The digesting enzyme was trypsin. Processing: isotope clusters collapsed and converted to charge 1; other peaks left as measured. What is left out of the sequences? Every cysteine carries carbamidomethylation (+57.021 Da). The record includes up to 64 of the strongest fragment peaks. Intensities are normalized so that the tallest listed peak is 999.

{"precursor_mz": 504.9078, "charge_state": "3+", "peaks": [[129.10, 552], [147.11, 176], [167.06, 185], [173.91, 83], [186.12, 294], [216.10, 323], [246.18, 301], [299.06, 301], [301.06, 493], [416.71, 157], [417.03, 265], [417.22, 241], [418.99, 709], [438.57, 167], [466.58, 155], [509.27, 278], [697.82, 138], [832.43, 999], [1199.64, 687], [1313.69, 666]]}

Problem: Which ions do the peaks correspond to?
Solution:
147.11	y1
246.18	y2
832.43	y7
416.71	y7++
509.27	y9++
216.10	b2
129.10	y1-H2O
1199.64	y11-H3PO4
1313.69	y12-H3PO4
697.82	y12-NH3++
186.12	int GK

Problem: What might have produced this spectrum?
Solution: TNS[+79.9663]LGKPSWSEVK
Assignment confidence: probable